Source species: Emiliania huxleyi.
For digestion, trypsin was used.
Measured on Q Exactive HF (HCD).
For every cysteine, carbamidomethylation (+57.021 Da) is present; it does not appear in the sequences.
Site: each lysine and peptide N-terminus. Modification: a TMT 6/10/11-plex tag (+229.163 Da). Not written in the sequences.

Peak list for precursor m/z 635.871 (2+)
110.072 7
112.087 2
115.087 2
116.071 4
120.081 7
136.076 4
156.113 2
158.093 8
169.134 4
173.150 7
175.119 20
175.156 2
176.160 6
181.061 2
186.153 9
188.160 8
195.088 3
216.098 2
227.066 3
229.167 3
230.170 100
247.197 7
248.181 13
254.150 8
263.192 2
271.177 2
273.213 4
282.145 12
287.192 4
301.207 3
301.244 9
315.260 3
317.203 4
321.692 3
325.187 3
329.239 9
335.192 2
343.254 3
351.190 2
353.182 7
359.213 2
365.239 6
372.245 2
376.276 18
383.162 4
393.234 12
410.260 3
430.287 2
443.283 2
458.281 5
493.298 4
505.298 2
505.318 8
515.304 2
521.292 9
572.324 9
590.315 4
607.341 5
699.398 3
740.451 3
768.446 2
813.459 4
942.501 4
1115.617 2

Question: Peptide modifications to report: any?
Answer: The answer is no.

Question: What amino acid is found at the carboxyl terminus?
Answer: Arginine (R)

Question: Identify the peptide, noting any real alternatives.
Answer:
#1 VEGGPVSQIR (99%)

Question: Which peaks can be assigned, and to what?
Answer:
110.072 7 n/a
112.087 2 immonium R-NH3
115.087 2 n/a
116.071 4 n/a
120.081 7 n/a
136.076 4 n/a
156.113 2 n/a
158.093 8 y1-NH3
169.134 4 n/a
173.150 7 n/a
175.119 20 y1
175.156 2 n/a
176.160 6 n/a
181.061 2 n/a
186.153 9 n/a
188.160 8 n/a
195.088 3 n/a
216.098 2 n/a
227.066 3 n/a
229.167 3 n/a
230.170 100 cleaved tag
247.197 7 n/a
248.181 13 n/a
254.150 8 n/a
263.192 2 n/a
271.177 2 y2-NH3
273.213 4 n/a
282.145 12 n/a
287.192 4 n/a
301.207 3 n/a
301.244 9 a1
315.260 3 n/a
317.203 4 n/a
321.692 3 n/a
325.187 3 n/a
329.239 9 b1
335.192 2 n/a
343.254 3 n/a
351.190 2 n/a
353.182 7 n/a
359.213 2 n/a
365.239 6 n/a
372.245 2 n/a
376.276 18 n/a
383.162 4 n/a
393.234 12 n/a
410.260 3 n/a
430.287 2 a2
443.283 2 n/a
458.281 5 b2
493.298 4 n/a
505.298 2 n/a
505.318 8 n/a
515.304 2 b3
521.292 9 n/a
572.324 9 b4
590.315 4 n/a
607.341 5 n/a
699.398 3 n/a
740.451 3 a6
768.446 2 b6
813.459 4 y8
942.501 4 y9
1115.617 2 n/a

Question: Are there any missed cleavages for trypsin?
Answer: No missed sites.

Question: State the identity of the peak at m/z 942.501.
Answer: m/z 942.501 is identified as y9, representing the last 9 residues (EGGPVSQIR), charge 1+.